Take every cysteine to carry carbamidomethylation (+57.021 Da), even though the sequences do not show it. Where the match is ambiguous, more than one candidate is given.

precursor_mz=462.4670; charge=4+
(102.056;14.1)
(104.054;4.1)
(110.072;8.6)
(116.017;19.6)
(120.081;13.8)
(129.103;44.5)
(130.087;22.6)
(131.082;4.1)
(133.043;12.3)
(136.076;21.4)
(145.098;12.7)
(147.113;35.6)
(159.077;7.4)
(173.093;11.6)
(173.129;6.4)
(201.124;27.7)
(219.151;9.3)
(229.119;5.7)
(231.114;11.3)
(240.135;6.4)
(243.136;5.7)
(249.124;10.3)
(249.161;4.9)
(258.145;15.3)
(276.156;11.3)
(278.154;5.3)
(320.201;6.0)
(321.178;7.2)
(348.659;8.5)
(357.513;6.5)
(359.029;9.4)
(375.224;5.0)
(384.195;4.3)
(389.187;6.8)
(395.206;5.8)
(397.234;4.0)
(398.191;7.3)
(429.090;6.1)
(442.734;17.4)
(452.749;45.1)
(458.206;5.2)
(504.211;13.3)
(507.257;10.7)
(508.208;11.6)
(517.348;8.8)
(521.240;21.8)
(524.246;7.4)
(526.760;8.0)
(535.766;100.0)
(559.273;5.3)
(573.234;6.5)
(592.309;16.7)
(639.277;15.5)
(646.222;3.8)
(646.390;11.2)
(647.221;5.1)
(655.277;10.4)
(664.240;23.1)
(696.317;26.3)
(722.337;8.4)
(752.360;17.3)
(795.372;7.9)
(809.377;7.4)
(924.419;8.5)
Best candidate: KMEN(deam)CLGESRHEVEK - near certain
Modified residues: deamidation on N4
Elemental formula: C74H123N23O28S2
Precursor error: +2.1 ppm
Matched intensity: 46%
Backbone bonds with an ion: 9 of 14
Protein: LIM domain and actin-binding protein 1 (LIMA1, Q9UHB6)
Residues: 160-174
Stretches of unproven order: K1-E3, S9-E12
Peak assignments: E immonium at 102.056; M immonium at 104.054; H immonium at 110.072; y1-18 at 129.103; y1-17 at 130.087; C(cam) immonium at 133.043; y1 at 147.113; y2-18 at 258.145; y2 at 276.156; y9^3 at 357.513; y3 at 375.224; b3 at 389.187; y10^3 at 395.206; y7^2 at 442.734; parent-17^4 at 458.206; b4 at 504.211; y8^2 at 507.257; y9-18^2 at 526.760; y9^2 at 535.766; y10^2 at 592.309; b5-17 at 647.221; b5 at 664.240

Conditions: Organism of origin: Homo sapiens. Recorded for this sample: material: colorectal tissue, microdissected cells (FFPE); clinical group: adenoma. Digestion enzyme: trypsin. Fragment ions were generated by HCD.